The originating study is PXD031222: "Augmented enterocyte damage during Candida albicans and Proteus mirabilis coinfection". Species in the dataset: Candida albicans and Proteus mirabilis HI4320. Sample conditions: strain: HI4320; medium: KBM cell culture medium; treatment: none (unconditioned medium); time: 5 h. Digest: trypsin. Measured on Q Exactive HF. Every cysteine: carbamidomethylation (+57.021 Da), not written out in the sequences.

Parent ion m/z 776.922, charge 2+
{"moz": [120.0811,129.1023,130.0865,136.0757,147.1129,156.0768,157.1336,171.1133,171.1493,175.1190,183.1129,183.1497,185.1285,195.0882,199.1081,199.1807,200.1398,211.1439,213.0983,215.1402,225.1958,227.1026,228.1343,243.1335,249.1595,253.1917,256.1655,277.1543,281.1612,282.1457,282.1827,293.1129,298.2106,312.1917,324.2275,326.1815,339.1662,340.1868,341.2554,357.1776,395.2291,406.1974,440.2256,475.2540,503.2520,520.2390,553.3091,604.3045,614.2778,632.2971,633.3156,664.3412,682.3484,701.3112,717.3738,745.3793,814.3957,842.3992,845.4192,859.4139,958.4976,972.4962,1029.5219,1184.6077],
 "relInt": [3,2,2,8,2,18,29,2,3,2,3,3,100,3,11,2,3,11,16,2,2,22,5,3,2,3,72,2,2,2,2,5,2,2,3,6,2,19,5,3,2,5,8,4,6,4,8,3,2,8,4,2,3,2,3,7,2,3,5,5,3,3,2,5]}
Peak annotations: 156.0768 y1 +H; 213.0983 y2 +G; 326.1815 y3 +I; 440.2256 y4 +N; 553.3091 y5 +L; 682.3484 y6 +E; 845.4192 y7 +Y; 958.4976 y8 +L; 185.1285 b2 +IA; 256.1655 b3 +A; 195.0882 y2-H2O; 664.3412 y6-H2O; 157.1336 a2; 171.1133 int(IG); 183.1497 int(LP-CO); 199.1081 int(PE-CO); 200.1398 int(LN-CO); 211.1439 int(LP); 215.1402 int(EL-CO); 227.1026 int(PE); 228.1343 int(LN); 243.1335 int(EL); 249.1595 int(LY-CO); 277.1543 int(LY); 282.1827 int(ALP); 293.1129 int(YE); 339.1662 int(ELN-H2O); 340.1868 int(LPE); 357.1776 int(ELN); 406.1974 int(ELY); 503.2520 int(PELY); 520.2390 int(YELN); 632.2971 int(PELYE); 745.3793 int(PELYEL); 136.0757 imm. Y
Assignment: IAALPELYELNIGH, 0.99
Elemental formula: C72H113N17O21 | Theoretical neutral mass: 1551.8297 Da | Cleavages seen: 10 of 13 | Protein match: Pyridoxine 5'-phosphate synthase (pdxJ, B4F044) | Position in protein: 203-216